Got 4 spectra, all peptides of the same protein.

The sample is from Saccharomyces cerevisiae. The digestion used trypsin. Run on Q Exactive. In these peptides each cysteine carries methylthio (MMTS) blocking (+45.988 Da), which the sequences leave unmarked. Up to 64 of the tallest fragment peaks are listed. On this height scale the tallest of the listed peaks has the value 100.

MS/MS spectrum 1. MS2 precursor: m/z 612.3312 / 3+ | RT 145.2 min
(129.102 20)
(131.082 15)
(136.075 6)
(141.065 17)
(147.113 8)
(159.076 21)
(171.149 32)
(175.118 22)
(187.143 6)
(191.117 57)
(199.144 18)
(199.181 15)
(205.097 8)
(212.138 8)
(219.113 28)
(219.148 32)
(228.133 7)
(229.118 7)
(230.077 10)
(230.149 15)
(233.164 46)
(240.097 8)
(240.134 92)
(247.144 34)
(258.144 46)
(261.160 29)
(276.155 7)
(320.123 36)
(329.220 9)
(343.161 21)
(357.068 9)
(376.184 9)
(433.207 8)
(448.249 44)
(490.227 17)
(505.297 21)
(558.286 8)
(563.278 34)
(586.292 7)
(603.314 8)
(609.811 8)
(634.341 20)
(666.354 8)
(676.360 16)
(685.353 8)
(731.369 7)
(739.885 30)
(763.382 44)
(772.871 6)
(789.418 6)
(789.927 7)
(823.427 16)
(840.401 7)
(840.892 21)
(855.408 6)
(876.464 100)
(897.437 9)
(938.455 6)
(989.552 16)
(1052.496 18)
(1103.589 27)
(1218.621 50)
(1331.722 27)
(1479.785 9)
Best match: GTVVFLDNILEETKEK
Assignment confidence: 99%
Marked peaks: y1-H2O (129.102), a2 (131.082), b2-H2O (141.065), y1 (147.113), b2 (159.076), int(VV-CO) (171.149), int(VV) (199.144), int(VF-CO) (219.148), int(NI) (228.133), int(LD) (229.118), int(DN) (230.077), a3 (230.149), int(FL-CO) (233.164), b3-H2O (240.134), int(VF) (247.144), b3 (258.144), int(FL) (261.160), y2 (276.155), int(LDN) (343.161), int(FLD) (376.184), int(FLDN) (490.227), y4 (505.297), y10(2+) (609.811), y5 (634.341), y11(2+) (666.354), y12-NH3(2+) (731.369), y12(2+) (739.885), y6 (763.382), y13(2+) (789.418), y13(2+) iso1 (789.927), y7 (876.464), y8 (989.552), y9 (1103.589), y10 (1218.621)

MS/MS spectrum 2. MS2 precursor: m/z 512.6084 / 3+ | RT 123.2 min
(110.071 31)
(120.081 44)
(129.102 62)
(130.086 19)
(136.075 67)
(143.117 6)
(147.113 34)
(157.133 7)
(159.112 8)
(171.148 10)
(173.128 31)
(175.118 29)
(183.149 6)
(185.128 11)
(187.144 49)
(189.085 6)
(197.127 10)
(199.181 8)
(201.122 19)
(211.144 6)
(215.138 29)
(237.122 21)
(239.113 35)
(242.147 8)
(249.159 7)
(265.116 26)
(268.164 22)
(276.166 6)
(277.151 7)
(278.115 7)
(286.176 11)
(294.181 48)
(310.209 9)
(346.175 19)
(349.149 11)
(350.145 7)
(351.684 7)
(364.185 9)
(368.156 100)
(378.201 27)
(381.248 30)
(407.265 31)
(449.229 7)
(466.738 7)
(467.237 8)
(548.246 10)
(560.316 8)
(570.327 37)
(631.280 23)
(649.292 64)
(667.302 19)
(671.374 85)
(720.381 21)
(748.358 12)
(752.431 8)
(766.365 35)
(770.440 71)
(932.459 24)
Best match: THEPTTVVTYLFK
Assignment confidence: 99%
Marked peaks: H immonium (110.071), F immonium (120.081), y1-H2O (129.102), y1-NH3 (130.086), Y immonium (136.075), y1 (147.113), int(TV-CO) (173.128), int(TV) (201.122), int(TY-CO) (237.122), b2 (239.113), int(TY) (265.116), y2-NH3 (277.151), y2 (294.181), int(VTY-H2O) (346.175), b3-H2O (350.145), int(VTY) (364.185), b3 (368.156), int(TYL) (378.201), y3 (407.265), b5-H2O (548.246), y4 (570.327), b6-H2O (649.292), b6 (667.302), y5 (671.374), b7-H2O (748.358), y6-H2O (752.431), b7 (766.365), y6 (770.440)

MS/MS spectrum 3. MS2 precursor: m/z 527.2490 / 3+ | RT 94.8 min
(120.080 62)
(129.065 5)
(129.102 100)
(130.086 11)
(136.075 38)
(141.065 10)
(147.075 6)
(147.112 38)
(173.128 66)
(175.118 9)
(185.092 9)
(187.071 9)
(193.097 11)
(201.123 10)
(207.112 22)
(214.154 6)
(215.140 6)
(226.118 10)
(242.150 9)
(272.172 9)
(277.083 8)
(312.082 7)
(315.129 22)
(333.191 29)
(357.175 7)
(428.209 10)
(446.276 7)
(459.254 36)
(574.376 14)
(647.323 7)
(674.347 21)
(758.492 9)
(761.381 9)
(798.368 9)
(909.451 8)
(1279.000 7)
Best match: M[+15.9949]EDGDEEALKIWK
Assignment confidence: 99%
Marked peaks: y1-H2O (129.102), y1-NH3 (130.086), y1 (147.112), b2 (277.083), y2 (333.191), y3 (446.276), y4 (574.376), y6 (758.492)

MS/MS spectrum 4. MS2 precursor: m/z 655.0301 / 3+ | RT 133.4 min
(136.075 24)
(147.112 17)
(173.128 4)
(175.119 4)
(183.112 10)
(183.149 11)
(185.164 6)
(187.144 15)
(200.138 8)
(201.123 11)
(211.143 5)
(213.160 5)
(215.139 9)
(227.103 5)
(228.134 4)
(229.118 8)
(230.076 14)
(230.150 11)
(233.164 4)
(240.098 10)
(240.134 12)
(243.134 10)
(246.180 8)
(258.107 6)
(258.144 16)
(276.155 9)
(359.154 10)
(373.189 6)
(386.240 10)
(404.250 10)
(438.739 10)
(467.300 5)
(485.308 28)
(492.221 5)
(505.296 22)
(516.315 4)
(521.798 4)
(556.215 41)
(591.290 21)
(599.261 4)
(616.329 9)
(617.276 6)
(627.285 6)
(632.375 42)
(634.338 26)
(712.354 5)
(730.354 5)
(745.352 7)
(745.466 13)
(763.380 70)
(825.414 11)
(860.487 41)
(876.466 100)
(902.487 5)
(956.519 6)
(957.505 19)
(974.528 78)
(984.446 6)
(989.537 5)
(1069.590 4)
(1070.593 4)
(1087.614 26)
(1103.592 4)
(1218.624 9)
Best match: KGTVVFLDNILEETKEK
Assignment confidence: 99%
Marked peaks: y1 (147.112), int(TV-CO) (173.128), int(TV-H2O) (183.112), int(NI-CO) (200.138), int(TV) (201.123), int(LE-CO) (215.139), int(NI) (228.134), int(LD) (229.118), int(DN) (230.076), int(TK) (230.150), int(LE) (243.134), y2-H2O (258.144), y2 (276.155), y6-H2O(2+) (373.189), b4 (386.240), y3 (404.250), y7(2+) (438.739), b5-H2O (467.300), b5 (485.308), y4 (505.296), y5-H2O (616.329), b6 (632.375), y5 (634.338), b7 (745.466), y6 (763.380), b8 (860.487), y7 (876.466), b9-H2O (956.519), b9-NH3 (957.505), b9 (974.528), b10-NH3 (1070.593), b10 (1087.614), y9 (1103.592), y10 (1218.624)

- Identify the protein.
  Arginine--tRNA ligase, cytoplasmic (YDR341C, Q05506).

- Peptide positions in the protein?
  MEDGDEEALKIWK (255-267), KGTVVFLDNILEETKEK (412-428), GTVVFLDNILEETKEK (413-428), THEPTTVVTYLFK (544-556).

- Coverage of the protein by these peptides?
  The peptides include 43 of the 607 residues of the protein (7%).